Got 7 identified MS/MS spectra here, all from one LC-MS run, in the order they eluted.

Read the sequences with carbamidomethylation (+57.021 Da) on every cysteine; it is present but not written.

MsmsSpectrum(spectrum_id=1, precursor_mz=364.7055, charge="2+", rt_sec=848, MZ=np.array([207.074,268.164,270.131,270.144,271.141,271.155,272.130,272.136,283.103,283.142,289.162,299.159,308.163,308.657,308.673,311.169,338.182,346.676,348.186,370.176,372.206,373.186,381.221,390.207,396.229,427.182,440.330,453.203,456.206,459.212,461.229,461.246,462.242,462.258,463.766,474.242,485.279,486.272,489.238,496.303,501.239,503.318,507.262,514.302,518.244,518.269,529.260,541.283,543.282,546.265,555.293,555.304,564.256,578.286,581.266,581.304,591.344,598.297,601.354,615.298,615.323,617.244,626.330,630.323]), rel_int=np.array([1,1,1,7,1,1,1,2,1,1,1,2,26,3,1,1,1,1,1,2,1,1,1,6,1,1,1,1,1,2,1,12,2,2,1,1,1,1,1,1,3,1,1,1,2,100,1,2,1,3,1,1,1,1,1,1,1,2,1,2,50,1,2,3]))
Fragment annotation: 268.164: b3, 272.136: y2-NH3, 289.162: y2, 299.159: y6-H2O^2+, 308.163: y6^2+, 372.206: y3-H2O, 373.186: y3-NH3, 390.207: y3, 461.246: y4, 501.239: y5-NH3, 518.269: y5, 598.297: y6-NH3, 615.323: y6
Call: IPGATNR
Match confidence: 99%
Error: -1.7 ppm | Source protein: Antithrombin-III (SERPINC1, P41361) | Protein's organism: Bos taurus | Precursor neutral mass: 727.396 Da | Residues the ladder does not order: N6-R7

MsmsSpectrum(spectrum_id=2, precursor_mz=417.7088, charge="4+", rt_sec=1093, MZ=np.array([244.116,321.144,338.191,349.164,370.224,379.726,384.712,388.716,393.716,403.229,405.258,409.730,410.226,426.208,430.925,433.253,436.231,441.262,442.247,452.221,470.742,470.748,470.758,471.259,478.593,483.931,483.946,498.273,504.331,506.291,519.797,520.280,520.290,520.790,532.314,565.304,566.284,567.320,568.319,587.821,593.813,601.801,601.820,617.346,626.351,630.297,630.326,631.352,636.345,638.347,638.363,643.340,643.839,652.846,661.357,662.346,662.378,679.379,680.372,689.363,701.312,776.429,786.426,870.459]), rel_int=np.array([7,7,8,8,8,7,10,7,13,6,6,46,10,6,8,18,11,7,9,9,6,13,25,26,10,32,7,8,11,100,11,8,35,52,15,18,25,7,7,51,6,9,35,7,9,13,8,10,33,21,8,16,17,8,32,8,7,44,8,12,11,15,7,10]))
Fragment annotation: 349.164: b4, 452.221: y3, 565.304: y4, 636.345: y5, 701.312: b7, 870.459: y7
Call: HGPGHSQPPHALNYR
Match confidence: 90%
Error: -0.9 ppm | Source protein: S-methyl-5'-thioadenosine phosphorylase (mtnP, A0ABY6HSH6) | Protein's organism: Candidatus Lokiarchaeum | Precursor neutral mass: 1666.806 Da | Residues the ladder does not order: H1-G4, H5-Q7, P9-H10, N13-R15

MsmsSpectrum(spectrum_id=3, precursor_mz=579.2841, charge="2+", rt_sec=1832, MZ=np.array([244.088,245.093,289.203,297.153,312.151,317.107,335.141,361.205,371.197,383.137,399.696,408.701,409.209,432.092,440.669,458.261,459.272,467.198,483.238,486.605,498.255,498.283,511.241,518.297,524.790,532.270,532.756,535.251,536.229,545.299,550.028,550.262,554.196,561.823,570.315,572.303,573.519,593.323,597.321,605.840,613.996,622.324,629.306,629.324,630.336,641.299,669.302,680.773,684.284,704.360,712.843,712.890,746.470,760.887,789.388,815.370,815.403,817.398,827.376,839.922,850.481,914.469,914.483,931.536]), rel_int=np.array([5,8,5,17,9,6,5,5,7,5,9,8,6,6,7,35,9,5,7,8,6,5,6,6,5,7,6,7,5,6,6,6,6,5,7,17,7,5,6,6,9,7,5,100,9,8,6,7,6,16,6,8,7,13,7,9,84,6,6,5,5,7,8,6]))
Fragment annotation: 244.088: b3, 361.205: y3, 399.696: y7-NH3^2+, 458.261: y4, 572.303: y5, 629.324: y6, 815.403: y7, 914.469: y8
Call: EGGVWGNPDVK
Match confidence: 99%
Error: +2.0 ppm | Source protein: GTP-binding protein (NEF87_003528, A0ABY6HUQ5) | Protein's organism: Candidatus Lokiarchaeum | Precursor neutral mass: 1156.554 Da | Residues the ladder does not order: E1-G3, D9-K11

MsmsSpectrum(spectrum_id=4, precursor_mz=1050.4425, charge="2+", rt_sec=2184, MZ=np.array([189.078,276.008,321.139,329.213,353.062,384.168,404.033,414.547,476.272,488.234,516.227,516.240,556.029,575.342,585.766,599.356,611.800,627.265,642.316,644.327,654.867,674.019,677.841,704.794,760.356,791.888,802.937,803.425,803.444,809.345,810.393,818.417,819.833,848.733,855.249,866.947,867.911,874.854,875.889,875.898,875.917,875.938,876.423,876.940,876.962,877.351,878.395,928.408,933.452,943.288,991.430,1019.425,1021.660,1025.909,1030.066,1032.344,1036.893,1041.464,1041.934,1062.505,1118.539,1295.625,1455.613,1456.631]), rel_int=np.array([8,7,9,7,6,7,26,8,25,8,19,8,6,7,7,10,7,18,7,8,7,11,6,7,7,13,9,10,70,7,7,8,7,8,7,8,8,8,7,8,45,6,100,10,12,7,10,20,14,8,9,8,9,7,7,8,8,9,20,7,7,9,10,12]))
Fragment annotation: 476.272: y4, 488.234: a5, 516.227: b5, 575.342: y5, 627.265: b6-H2O, 818.417: y7, 928.408: y16^2+, 933.452: y8, 1041.934: precursor-NH3^2+, 1062.505: y9, 1455.613: y12
Call: EDTGIEYDDEDNEVLESK
Match confidence: 90%
Error: +0.1 ppm | Source protein: Elongation factor 2 (NEF87_004973, A0ABY6HYS0) | Protein's organism: Candidatus Lokiarchaeum | Precursor neutral mass: 2098.870 Da | Residues the ladder does not order: E1-D2, T3-I5, Y7-D9, N12-E13, L15-K18

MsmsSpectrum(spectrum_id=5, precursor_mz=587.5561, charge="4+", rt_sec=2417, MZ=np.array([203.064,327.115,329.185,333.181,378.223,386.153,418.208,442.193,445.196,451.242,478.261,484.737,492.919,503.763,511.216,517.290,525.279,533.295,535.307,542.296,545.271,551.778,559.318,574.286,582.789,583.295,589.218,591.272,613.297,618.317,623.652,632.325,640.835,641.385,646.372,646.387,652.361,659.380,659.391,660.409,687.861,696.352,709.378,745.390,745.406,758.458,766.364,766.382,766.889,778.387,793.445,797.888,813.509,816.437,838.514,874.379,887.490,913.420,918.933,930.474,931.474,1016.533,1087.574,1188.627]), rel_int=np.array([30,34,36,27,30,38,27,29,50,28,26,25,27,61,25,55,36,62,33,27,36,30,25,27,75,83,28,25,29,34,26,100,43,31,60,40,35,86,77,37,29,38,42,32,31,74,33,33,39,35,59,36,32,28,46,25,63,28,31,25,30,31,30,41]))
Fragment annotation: 503.763: b8^2+, 517.290: b4-H2O, 533.295: y5, 535.307: b4, 545.271: b9-H2O^2+, 574.286: b10-NH3^2+, 582.789: b10^2+, 583.295: precursor-NH3^4+, 632.325: b11^2+, 646.372: y6, 696.352: b12^2+, 745.406: b6-H2O, 793.445: y7
Call: QRLHEVQDTGVQYFITTSPK
Match confidence: 90%
Error: -0.6 ppm | Source protein: Dihydromethanophenazine:CoB--CoM heterodisulfide reductase subunit D (NEF87_000687, A0ABY6HLL8) | Protein's organism: Candidatus Lokiarchaeum | Precursor neutral mass: 2346.195 Da | Residues the ladder does not order: Q1-H4, E5-D8, T9-G10, T16-K20

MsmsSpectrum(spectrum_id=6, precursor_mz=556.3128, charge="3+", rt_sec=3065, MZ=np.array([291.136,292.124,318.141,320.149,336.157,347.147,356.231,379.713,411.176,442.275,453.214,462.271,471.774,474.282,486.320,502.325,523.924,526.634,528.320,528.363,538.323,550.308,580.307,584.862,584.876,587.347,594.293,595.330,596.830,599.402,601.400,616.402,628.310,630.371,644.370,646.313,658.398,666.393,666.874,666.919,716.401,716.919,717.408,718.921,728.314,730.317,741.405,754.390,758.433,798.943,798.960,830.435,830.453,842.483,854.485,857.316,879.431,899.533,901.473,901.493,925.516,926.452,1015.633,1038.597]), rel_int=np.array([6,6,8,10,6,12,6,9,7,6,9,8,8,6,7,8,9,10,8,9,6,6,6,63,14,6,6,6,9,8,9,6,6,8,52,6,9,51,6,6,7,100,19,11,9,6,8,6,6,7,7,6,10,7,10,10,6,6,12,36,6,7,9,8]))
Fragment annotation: 318.141: b3-H2O, 336.157: b3, 379.713: y7^2+, 471.774: y9^2+, 528.320: y10^2+, 550.308: precursor-H2O^3+, 584.862: y11^2+, 594.293: b5-H2O, 630.371: y5, 666.393: y12^2+, 716.919: y13^2+, 741.405: y7-NH3, 758.433: y7, 854.485: y8-NH3, 925.516: y9-NH3, 1038.597: y10-NH3
Call: AYTYILALGAEGLRR
Match confidence: 99%
Error: -2.2 ppm | Source protein: glycine dehydrogenase (aminomethyl-transferring) (NEF87_002433, A0ABY6HRK8) | Protein's organism: Candidatus Lokiarchaeum | Precursor neutral mass: 1665.917 Da | Residues the ladder does not order: A1-Y2, A7-L8, G9-A10, E11-R15

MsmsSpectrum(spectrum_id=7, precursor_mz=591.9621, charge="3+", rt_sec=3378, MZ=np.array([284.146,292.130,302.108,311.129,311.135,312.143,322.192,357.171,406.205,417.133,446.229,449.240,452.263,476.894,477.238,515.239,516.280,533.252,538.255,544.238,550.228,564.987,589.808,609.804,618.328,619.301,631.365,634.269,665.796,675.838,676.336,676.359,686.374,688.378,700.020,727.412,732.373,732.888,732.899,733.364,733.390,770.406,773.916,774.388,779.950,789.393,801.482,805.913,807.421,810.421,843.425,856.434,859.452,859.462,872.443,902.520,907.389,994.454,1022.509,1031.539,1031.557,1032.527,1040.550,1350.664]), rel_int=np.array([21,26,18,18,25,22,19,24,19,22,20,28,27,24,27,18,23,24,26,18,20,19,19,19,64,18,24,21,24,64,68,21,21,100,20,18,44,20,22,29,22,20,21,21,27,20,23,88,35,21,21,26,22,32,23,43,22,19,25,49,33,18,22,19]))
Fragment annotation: 311.135: b2, 406.205: b3-H2O, 516.280: y9^2+, 589.808: y10^2+, 609.804: y11-NH3^2+, 618.328: y11^2+, 631.365: y5, 675.838: y12^2+, 676.336: y12^2+ iso1, 688.378: y6, 732.373: y13^2+, 805.913: y14^2+, 902.520: y8, 1031.557: y9, 1350.664: y12
Call: YFLDGFETIGHIYAK
Match confidence: 99%
Error: -7.3 ppm | Source protein: DUF4332 domain-containing protein (NEF87_001401, A0ABY6HNM9) | Protein's organism: Candidatus Lokiarchaeum | Precursor neutral mass: 1772.864 Da | Residues the ladder does not order: T8-I9, H11-K15

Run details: Species: Candidatus Lokiarchaeum ossiferum. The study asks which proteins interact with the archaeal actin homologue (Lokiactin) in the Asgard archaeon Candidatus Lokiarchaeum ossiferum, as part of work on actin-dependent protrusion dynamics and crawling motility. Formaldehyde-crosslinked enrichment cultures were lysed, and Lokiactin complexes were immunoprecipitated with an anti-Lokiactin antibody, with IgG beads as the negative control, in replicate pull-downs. Sample details: material: formaldehyde-crosslinked cell lysate; treatment: IgG beads (control); extract: immunoprecipitation, on-bead digest. The proteins had been digested by trypsin. Measured on timsTOF HT.